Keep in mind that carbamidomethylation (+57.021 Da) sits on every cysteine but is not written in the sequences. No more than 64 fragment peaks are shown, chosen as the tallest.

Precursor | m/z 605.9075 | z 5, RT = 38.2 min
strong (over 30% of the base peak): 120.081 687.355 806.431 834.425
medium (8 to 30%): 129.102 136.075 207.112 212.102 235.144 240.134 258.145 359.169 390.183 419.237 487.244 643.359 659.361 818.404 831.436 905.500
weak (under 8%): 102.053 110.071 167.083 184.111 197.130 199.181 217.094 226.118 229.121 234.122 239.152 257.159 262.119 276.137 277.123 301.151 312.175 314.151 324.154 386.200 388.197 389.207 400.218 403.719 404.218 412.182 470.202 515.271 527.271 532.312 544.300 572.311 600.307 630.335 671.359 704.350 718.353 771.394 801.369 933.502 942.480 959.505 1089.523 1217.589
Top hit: YVRPGGGFVPNFQLFEKGDVNGDKEQK (good)
PTMs: none | Molecular formula: C137H205N37O41 | Calculated monoisotopic mass: 3024.5094 Da | Precursor error: -2.7 ppm | Matched intensity: 71% | Bond coverage: 11 of 26 | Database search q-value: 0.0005
Labelled peaks:
mz,ion
404.218,y3
532.312,y4
704.350,y6
818.404,y7
1089.523,y10
1217.589,y11
419.237,b3
630.335,b6
687.355,b7
834.425,b8
933.502,b9
129.102,y1-18
257.159,y2-18
258.145,y2-17
386.200,y3-18
801.369,y7-17
600.307,y11-18^2+
831.436,b15-18^2+
235.144,a2
659.361,a7
806.431,a8
905.500,a9
212.102,int. PGG
262.119,int. GGF
301.151,int. KGD
359.169,int. PNF
400.218,int. KGDV
102.053,imm. E
120.081,imm. F
136.075,imm. Y

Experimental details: This sample is of Oryctolagus cuniculus origin. Sample conditions: strain: paternal line R; material: seminal plasma; extract: 1D SDS-PAGE gel slices, in-gel trypsin digest. The peptides result from digestion with trypsin. Which instrument? TripleTOF 5600.